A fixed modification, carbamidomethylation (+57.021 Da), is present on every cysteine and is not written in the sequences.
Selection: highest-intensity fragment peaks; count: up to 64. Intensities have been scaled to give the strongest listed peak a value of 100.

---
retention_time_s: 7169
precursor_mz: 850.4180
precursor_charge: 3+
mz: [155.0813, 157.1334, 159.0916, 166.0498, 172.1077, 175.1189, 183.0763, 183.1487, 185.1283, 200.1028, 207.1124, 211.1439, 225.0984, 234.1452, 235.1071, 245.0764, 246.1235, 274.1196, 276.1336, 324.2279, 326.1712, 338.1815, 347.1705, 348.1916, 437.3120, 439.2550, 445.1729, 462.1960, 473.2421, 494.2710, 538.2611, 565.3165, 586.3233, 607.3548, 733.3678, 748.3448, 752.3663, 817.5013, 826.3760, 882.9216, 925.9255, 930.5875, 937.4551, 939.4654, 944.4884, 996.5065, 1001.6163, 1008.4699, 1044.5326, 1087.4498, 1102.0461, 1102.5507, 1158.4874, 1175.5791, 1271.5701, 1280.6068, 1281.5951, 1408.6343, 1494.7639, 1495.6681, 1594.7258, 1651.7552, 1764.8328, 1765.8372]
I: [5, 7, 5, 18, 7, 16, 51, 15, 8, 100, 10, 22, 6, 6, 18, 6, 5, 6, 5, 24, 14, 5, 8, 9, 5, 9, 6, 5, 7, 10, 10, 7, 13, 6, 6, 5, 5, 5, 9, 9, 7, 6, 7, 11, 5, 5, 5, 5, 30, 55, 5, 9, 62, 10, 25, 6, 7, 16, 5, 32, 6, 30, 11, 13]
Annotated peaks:
175.12: y1
538.26: y4
1087.45: y8
1158.49: y9
1271.57: y10
1408.63: y11
1495.67: y12
1594.73: y13
1651.76: y14
826.38: y14²⁺
1764.83: y15
882.92: y15²⁺
939.47: y16²⁺
1044.53: y18²⁺
1102.05: y19²⁺
1175.58: y20²⁺
200.10: b2
347.17: b3
462.20: b4
183.08: b2-NH3
445.17: b4-NH3
172.11: a2
157.13: internal IA-CO
183.15: internal PL-CO
185.13: internal IA
207.11: internal YA-CO
211.14: internal PL
225.10: internal SH
235.11: internal YA
276.13: internal QF
324.23: internal PLL
326.17: internal DPL
338.18: internal SHI
437.31: internal PLLI
439.26: internal DPLL
473.24: internal FDPL
1102.55: y19²⁺ iso1
1765.84: y15 iso1
Peptide candidates:
1) AQFDPLLIGVSHIAPCYEYAER | 0.99
Modifications: only the fixed ones; Mass error: -3.9 ppm; Matched intensity: 80%; Bonds covered: 14 of 21; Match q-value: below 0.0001; Protein match: Aminotransferase, class III (SPO1401, Q5LTL3); Species: Ruegeria pomeroyi; Order not fixed by the main ion series: A1-Q2, P5-L6, P15-E18, Y19-E21

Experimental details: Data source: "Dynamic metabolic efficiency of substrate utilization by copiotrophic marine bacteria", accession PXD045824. The study's record names Alteromonas macleodii and Ruegeria pomeroyi DSS-3. Sample conditions: strain: DSS-3; material: cells; medium: glucose + acetate. The protease used was trypsin. Acquisition was done on Orbitrap Fusion.